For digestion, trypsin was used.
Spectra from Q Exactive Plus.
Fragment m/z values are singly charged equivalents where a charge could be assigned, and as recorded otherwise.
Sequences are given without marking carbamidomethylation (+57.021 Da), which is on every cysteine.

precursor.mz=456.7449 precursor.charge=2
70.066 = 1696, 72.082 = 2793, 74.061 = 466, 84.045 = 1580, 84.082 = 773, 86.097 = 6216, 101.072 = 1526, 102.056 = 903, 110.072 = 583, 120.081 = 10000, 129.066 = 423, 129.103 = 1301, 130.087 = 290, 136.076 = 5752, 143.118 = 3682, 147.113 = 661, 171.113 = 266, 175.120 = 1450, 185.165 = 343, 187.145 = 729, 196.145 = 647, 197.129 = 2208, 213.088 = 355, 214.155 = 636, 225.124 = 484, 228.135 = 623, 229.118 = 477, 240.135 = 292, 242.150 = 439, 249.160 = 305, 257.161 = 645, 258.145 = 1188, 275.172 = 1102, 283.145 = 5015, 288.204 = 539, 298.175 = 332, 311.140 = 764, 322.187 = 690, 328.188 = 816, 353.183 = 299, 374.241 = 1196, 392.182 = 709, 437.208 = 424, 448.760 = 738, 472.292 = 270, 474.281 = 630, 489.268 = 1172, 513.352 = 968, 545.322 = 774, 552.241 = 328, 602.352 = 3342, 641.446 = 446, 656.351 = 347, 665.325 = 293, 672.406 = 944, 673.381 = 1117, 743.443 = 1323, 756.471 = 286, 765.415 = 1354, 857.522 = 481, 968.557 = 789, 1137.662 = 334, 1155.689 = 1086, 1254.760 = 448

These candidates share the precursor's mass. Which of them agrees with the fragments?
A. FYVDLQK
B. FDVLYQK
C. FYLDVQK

C, that is, FYLDVQK.

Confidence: very high, 99%
Peak assignments:
| m/z | ion |
|---|---|
| 72.082 | Imm-V |
| 84.045 | Imm-Q-NH3 |
| 84.082 | Imm-K-NH3 |
| 86.097 | Imm-L/I |
| 101.072 | Imm-Q |
| 120.081 | Imm-F |
| 129.103 | y1-H2O |
| 130.087 | y1-NH3 |
| 136.076 | Imm-Y |
| 147.113 | y1 |
| 228.135 | VQ internal |
| 229.118 | LD internal |
| 257.161 | y2-H2O |
| 258.145 | y2-NH3 |
| 275.172 | y2 |
| 283.145 | a2 |
| 311.140 | b2 |
| 328.188 | LDV internal |
| 374.241 | y3 |
| 392.182 | YLD internal |
| 489.268 | y4 |
| 602.352 | y5 |
| 765.415 | y6 |